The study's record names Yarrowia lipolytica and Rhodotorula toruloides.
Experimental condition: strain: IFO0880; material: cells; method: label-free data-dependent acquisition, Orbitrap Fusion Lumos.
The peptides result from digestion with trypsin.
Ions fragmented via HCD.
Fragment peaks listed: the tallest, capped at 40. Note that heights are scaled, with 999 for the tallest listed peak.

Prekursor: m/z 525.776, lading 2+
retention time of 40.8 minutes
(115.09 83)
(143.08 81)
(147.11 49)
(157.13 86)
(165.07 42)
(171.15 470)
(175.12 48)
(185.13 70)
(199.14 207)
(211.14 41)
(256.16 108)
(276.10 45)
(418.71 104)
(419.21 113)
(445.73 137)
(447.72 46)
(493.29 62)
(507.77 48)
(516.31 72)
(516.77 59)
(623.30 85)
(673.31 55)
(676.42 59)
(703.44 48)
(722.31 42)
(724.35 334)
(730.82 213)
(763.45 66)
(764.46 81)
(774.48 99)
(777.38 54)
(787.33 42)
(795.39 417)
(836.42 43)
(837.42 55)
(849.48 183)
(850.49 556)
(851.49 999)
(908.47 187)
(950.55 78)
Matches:
#1 AALATFEAEK, probability 99%
Share of listed intensity explained: 28%
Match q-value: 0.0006
Marked peaks: 115.09 (a2), 143.08 (b2), 147.11 (y1), 256.16 (b3), 445.73 (y8-H2O(2+)), 516.77 (precursor-H2O(2+)), 623.30 (y5), 724.35 (y6), 777.38 (y7-H2O), 795.39 (y7), 908.47 (y8)